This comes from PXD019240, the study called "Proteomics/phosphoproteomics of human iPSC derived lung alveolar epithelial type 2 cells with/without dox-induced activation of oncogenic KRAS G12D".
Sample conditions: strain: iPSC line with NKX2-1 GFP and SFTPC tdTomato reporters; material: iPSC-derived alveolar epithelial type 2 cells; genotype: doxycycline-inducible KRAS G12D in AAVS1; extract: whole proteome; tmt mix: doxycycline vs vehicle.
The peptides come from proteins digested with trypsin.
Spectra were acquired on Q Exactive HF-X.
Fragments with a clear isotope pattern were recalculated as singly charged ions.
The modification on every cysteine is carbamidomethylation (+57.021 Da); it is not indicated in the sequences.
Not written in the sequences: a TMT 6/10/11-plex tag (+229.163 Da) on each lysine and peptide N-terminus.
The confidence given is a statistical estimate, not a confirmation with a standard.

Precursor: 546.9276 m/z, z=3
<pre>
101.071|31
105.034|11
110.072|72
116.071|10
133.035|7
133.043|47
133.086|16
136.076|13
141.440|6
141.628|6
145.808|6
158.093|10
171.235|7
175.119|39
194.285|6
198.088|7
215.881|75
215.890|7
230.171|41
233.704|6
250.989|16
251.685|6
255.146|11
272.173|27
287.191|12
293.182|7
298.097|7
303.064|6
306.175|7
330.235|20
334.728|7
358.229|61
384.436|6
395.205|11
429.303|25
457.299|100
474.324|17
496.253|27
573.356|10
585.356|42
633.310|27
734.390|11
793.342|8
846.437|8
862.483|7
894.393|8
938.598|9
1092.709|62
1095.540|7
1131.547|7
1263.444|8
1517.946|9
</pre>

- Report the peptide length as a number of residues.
  Peptide length = 12 residues.

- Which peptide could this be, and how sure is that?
  GAVQCTCHTGYR
Estimated confidence: firm

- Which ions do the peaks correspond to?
  imm(Q) (101.071) | imm(H) (110.072) | imm(C(cam)) (133.043) | imm(Y) (136.076) | y1-NH3 (158.093) | y1 (175.119) | intact tag (230.171) | b1 (287.191) | CH internal (298.097) | a2 (330.235) | b2 (358.229) | y3 (395.205) | a3 (429.303) | b3 (457.299) | y4 (496.253) | b4 (585.356) | y5 (633.310) | y6 (793.342) | b6 (846.437) | y7 (894.393)

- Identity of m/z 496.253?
  m/z 496.253 is y4: the last 4 residues (TGYR), charge 1+.

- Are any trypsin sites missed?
  No site was missed.

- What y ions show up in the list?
  y1, y3, y4, y5, y6 and y7.

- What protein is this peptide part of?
  Low-density lipoprotein receptor-related protein 4 (LRP4, O75096), residues 374 to 385.